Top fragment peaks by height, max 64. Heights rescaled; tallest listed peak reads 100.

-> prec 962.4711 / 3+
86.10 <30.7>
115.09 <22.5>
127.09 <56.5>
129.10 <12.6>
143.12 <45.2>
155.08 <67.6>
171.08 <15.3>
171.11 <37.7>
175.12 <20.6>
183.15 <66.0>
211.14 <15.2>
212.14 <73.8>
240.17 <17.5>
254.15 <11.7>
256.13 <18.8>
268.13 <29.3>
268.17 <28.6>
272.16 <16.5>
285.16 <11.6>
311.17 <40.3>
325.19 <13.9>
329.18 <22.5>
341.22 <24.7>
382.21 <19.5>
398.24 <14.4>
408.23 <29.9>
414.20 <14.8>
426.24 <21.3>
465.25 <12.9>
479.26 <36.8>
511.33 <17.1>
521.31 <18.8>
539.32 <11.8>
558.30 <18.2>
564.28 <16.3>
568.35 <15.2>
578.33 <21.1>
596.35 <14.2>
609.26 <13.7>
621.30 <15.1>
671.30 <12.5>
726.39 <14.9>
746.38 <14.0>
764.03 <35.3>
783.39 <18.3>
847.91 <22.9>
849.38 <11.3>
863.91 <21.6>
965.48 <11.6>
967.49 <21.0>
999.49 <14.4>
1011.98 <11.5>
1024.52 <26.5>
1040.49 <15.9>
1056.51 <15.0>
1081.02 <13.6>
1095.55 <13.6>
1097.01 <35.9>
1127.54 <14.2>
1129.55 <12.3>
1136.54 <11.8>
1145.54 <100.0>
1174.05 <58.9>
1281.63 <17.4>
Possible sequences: {"GLTGPIGPP[Oxidation]GPAGAP[Oxidation]GDKGEAGP[Oxidation]SGP[Oxidation]AGPTGAR": "unlikely, 35%", "something else": "likely, 65%"}
Peak labels: {"86.10": "immonium L/I", "127.09": "internal GP-28", "143.12": "a2", "155.08": "internal GP", "171.08": "internal P[Oxidation]G", "171.11": "b2", "175.12": "y1", "183.15": "internal PI-28", "211.14": "internal PI", "254.15": "b3-18", "256.13": "internal TGP", "268.13": "internal GPP[Oxidation]", "268.17": "internal GPI", "272.16": "b3", "311.17": "b4-18", "325.19": "internal GPIG", "329.18": "b4", "398.24": "a5", "408.23": "b5-18", "414.20": "internal P[Oxidation]GDK", "426.24": "b5", "511.33": "a6", "521.31": "b6-18", "539.32": "b6", "558.30": "y6", "564.28": "y13^2", "578.33": "b7-18", "863.91": "y19^2", "999.49": "y11", "1011.98": "y23^2", "1040.49": "y24^2", "1056.51": "y12", "1097.01": "y25^2", "1127.54": "y13", "1136.54": "y26-18^2", "1145.54": "y26^2", "1174.05": "y27^2"}

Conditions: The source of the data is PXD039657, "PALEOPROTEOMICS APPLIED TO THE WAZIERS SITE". Ancient mammalian bones (about 130,000–120,000 years old, late Chibanian/early Upper Pleistocene) from an archaeological site with Neanderthal traces were analysed by proteomics to identify taxa from small samples. Collagen I peptides were matched to modern sequences by homology for taxonomic classification. 5 mg bone samples digested by eFASP; LC-MS/MS on U3000 RSLC nano-HPLC coupled to Orbitrap Q Exactive Plus. The sample: material: ancient bone (Pleistocene); extract: eFASP tryptic digest. Protein cleavage by trypsin. The peptides were measured on Q Exactive Plus.